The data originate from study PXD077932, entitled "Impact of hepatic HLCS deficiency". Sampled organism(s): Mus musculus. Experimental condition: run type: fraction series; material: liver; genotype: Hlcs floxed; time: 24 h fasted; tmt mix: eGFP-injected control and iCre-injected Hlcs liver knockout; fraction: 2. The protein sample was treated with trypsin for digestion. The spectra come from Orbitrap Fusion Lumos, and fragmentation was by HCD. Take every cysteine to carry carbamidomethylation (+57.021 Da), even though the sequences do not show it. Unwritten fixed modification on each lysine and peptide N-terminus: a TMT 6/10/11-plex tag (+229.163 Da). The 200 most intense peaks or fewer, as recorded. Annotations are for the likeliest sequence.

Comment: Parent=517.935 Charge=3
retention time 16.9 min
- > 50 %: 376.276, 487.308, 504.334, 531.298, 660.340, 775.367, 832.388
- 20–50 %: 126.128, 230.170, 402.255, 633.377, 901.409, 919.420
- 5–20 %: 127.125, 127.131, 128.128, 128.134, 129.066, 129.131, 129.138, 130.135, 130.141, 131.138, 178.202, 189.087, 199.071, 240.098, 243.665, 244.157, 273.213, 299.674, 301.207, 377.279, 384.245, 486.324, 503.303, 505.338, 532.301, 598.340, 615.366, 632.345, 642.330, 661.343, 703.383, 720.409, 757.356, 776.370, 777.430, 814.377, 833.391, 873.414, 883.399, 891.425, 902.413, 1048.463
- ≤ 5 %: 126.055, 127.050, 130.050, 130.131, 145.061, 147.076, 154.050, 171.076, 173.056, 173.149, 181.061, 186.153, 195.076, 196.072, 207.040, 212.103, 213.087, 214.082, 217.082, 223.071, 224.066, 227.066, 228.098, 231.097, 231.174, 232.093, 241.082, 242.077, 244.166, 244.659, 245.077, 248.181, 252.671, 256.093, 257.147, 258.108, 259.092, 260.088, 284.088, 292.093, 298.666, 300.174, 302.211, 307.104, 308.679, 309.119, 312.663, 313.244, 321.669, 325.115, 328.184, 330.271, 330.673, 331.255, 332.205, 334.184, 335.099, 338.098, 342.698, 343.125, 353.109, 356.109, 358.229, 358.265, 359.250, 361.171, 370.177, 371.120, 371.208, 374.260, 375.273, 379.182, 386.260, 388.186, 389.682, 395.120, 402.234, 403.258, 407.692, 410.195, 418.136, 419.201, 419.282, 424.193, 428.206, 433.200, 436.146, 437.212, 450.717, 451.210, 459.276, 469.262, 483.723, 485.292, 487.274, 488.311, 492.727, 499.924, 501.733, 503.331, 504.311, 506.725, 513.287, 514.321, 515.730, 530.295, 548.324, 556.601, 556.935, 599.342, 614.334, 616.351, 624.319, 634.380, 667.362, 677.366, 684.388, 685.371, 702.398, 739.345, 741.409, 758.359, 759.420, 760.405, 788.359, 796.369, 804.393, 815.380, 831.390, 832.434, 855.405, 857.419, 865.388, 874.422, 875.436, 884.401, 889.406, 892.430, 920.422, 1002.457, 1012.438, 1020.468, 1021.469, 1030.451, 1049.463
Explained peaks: 126.128 = reporter, 127.050 = GS-H2O internal, 127.125 = reporter, 127.131 = reporter, 128.128 = reporter, 128.134 = reporter, 129.131 = reporter, 129.138 = reporter, 130.131 = reporter, 130.135 = reporter, 130.141 = reporter, 131.138 = reporter, 145.061 = GS internal, 173.056 = DG internal, 189.087 = SE-CO internal, 199.071 = SE-H2O internal, 213.087 = TE-H2O internal, 217.082 = SE internal, 227.066 = ED-H2O internal, 230.170 = tag ion, 231.097 = TE internal, 231.174 = tag ion iso1, 240.098 = EQ-H2O internal, 241.082 = EE-H2O internal, 242.077 = DGS-H2O internal, 244.157 = y2-NH3 2+, 244.659 = y2-NH3 2+ iso1, 245.077 = ED internal, 252.671 = y2 2+, 258.108 = EQ internal, 259.092 = EE internal, 260.088 = DGS internal, 273.213 = a1, 301.207 = b1, 302.211 = b1 iso1, 308.679 = y3-NH3 2+, 358.265 = y1-H2O, 359.250 = y1-NH3, 374.260 = a2, 376.276 = y1, 377.279 = y1 iso1, 384.245 = b2-H2O, 402.255 = b2, 403.258 = b2 iso1, 486.324 = y2-H2O, 487.308 = y2-NH3, 488.311 = y2-NH3 iso1, 503.303 = a3, 504.334 = y2, 505.338 = y2 iso1, 513.287 = b3-H2O, 531.298 = b3, 532.301 = b3 iso1, 615.366 = y3-H2O, 616.351 = y3-NH3, 632.345 = a4, 633.377 = y3, 634.380 = y3 iso1, 642.330 = b4-H2O, 660.340 = b4, 661.343 = b4 iso1, 702.398 = y4-H2O, 703.383 = y4-NH3, 720.409 = y4, 757.356 = b5-H2O, 758.359 = b5-H2O iso1, 759.420 = y5-H2O, 760.405 = y5-NH3, 775.367 = b5, 776.370 = b5 iso1, 777.430 = y5, 804.393 = a6, 814.377 = b6-H2O, 815.380 = b6-H2O iso1, 832.388 = b6, 833.391 = b6 iso1, 891.425 = a7, 892.430 = a7 iso1, 901.409 = b7-H2O, 902.413 = b7-H2O iso1, 919.420 = b7, 920.422 = b7 iso1, 1020.468 = a8, 1021.469 = a8 iso1, 1030.451 = b8-H2O, 1048.463 = b8, 1049.463 = b8 iso1
Peptide call: ATEEDGSEQK
Estimated confidence: confident, 99%
Modifications: only the fixed ones; Backbone bonds with an ion: 9 of 9; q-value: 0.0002; From protein: Antithrombin-III (Serpinc1, P32261); Organism: Mus musculus; Observed mass: 1550.783 Da; Order not fixed by the main ion series: none